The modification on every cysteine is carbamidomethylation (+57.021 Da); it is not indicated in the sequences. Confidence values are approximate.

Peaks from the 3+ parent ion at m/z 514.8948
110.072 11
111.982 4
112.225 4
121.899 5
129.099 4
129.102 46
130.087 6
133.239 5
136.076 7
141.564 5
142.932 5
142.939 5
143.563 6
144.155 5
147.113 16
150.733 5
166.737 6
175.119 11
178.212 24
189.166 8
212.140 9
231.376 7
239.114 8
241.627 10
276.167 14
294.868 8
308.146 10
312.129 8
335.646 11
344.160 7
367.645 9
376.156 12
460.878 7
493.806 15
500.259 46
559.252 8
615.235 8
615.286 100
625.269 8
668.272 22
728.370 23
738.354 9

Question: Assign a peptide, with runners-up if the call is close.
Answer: M(+15.99)KDYNM(+15.99)IDSHTR
Conf.: very high, 99%
Lower-ranked matches: none

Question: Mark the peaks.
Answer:
Imm-H	110.072
Imm-Y	136.076
y1	175.119
b2-CH4SO	212.140
HT internal	239.114
y4-H2O²⁺	241.627
y2	276.167
y5²⁺	308.146
M(+15.99)ID internal	376.156
y4	500.259
y5	615.286
b5	668.272
y6	728.370

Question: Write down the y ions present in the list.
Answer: y1, y2, y4, y5 and y6.

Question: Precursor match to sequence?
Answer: Referenced to the computed m/z of 514.8940, the error is +1.5 ppm.

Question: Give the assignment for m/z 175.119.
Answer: For m/z 175.119, the assignment is y1: the last residue (R), charge 1+.

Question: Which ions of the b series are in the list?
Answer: b5.